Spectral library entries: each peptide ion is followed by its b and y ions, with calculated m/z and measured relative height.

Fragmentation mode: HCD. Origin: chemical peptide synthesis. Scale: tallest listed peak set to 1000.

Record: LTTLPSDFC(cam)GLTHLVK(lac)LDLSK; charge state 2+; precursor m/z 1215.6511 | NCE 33
147.113 = 343 (y1);
215.139 = 528 (b2);
234.145 = 767 (y2);
316.187 = 626 (b3);
347.229 = 618 (y3);
429.271 = 125 (b4);
462.256 = 694 (y4);
575.340 = 476 (y5);
775.456 = 1000 (y6);
874.524 = 455 (y7);
987.608 = 495 (y8);
1124.667 = 600 (y9);
1225.715 = 654 (y10);
1338.799 = 153 (y11);
1395.821 = 460 (y12)

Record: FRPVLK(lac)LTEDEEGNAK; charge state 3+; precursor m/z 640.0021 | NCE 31
147.113 = 319 (y1);
218.150 = 127 (y2);
304.177 = 253 (b2);
307.195 = 17 (b5²⁺);
324.153 = 27 (y6²⁺);
332.193 = 109 (y3);
381.667 = 10 (y7²⁺);
389.214 = 354 (y4);
401.230 = 34 (b3);
407.253 = 1000 (b6²⁺);
463.795 = 198 (b7²⁺);
496.712 = 70 (y9²⁺);
500.298 = 205 (b4);
514.319 = 214 (b8²⁺);
518.257 = 320 (y5);
553.254 = 24 (y10²⁺);
578.840 = 10 (b9²⁺);
613.382 = 494 (b5);
636.353 = 4 (b10²⁺);
647.299 = 296 (y6);
700.875 = 11 (b11²⁺);
759.388 = 75 (y13²⁺);
762.326 = 723 (y7);
813.498 = 916 (b6);
850.928 = 8 (b14²⁺);
886.447 = 17 (b15²⁺);
891.369 = 550 (y8);
926.582 = 337 (b7);
992.417 = 734 (y9);
1027.630 = 62 (b8);
1105.501 = 271 (y10);
1156.672 = 22 (b9);
1305.617 = 27 (y11);
1418.701 = 12 (y12)

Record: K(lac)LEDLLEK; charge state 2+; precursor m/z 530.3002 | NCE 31
147.113 = 712 (y1);
276.155 = 284 (y2);
314.207 = 524 (b2);
389.239 = 166 (y3);
430.242 = 16 (y7²⁺);
443.250 = 209 (b3);
457.247 = 38 (b7²⁺);
502.324 = 187 (y4);
558.277 = 128 (b4);
617.350 = 245 (y5);
671.361 = 129 (b5);
746.393 = 1000 (y6);
784.445 = 39 (b6);
859.477 = 447 (y7);
913.488 = 61 (b7)

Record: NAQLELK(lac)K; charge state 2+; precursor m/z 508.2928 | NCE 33
147.113 = 177 (y1);
186.087 = 1000 (b2);
347.229 = 420 (y2);
415.753 = 112 (y6²⁺);
427.230 = 46 (b4);
460.313 = 339 (y3);
556.273 = 122 (b5);
589.356 = 680 (y4);
830.498 = 495 (y6);
901.535 = 328 (y7)

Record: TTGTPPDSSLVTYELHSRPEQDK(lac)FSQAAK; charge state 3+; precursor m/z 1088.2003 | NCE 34
147.113 = 418 (y1);
203.103 = 1000 (b2);
218.150 = 402 (y2);
260.124 = 410 (b3);
289.187 = 418 (y3);
361.172 = 335 (b4);
504.278 = 421 (y5);
651.346 = 164 (y6);
782.392 = 195 (y13²⁺);
850.921 = 262 (y14²⁺);
851.462 = 544 (y7);
957.452 = 206 (b10);
971.979 = 212 (b18²⁺);
971.984 = 212 (y16²⁺);
1104.040 = 644 (y18²⁺);
1153.574 = 401 (y19²⁺);
1210.116 = 233 (y20²⁺);
1253.632 = 281 (y21²⁺);
1297.148 = 406 (y22²⁺);
1354.662 = 292 (y23²⁺);
1380.162 = 239 (b24²⁺);
1403.188 = 610 (y24²⁺);
1451.714 = 916 (y25²⁺)

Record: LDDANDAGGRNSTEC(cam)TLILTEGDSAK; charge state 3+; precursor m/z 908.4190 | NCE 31
147.113 = 359 (y1);
218.150 = 243 (y2);
229.118 = 161 (b2);
305.182 = 140 (y3);
477.230 = 244 (y5);
529.225 = 21 (b5);
550.242 = 9 (b11²⁺);
574.314 = 45 (y11²⁺);
606.273 = 300 (y6);
644.252 = 88 (b6);
707.321 = 474 (y7);
718.851 = 24 (y13²⁺);
788.818 = 126 (b15²⁺);
820.405 = 1000 (y8);
869.912 = 79 (y16²⁺);
933.489 = 611 (y9);
985.433 = 10 (b10);
1046.573 = 171 (y10);
1099.476 = 58 (b11);
1147.620 = 144 (y11);
1186.508 = 59 (b12);
1287.556 = 62 (b13);
1307.651 = 506 (y12);
1436.694 = 423 (y13)

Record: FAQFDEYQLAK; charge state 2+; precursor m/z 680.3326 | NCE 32
147.113 = 1000 (y1);
218.150 = 463 (y2);
219.113 = 570 (b2);
331.234 = 422 (y3);
347.171 = 363 (b3);
376.203 = 119 (y6²⁺);
459.293 = 169 (y4);
494.240 = 189 (b4);
622.356 = 299 (y5);
738.309 = 21 (b6);
751.398 = 147 (y6);
866.425 = 523 (y7);
1013.494 = 368 (y8);
1141.552 = 209 (y9);
1142.515 = 12 (b9);
1212.589 = 78 (y10)

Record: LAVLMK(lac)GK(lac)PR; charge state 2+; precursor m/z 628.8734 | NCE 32
175.119 = 1000 (y1);
185.128 = 689 (b2);
272.172 = 626 (y2);
284.197 = 512 (b3);
365.216 = 34 (y5²⁺);
397.281 = 98 (b4);
430.737 = 134 (y6²⁺);
487.279 = 87 (y7²⁺);
528.321 = 77 (b5);
529.309 = 891 (y4);
536.813 = 46 (y8²⁺);
729.425 = 607 (y5);
860.466 = 898 (y6);
973.550 = 651 (y7);
1072.618 = 135 (y8);
1143.655 = 109 (y9)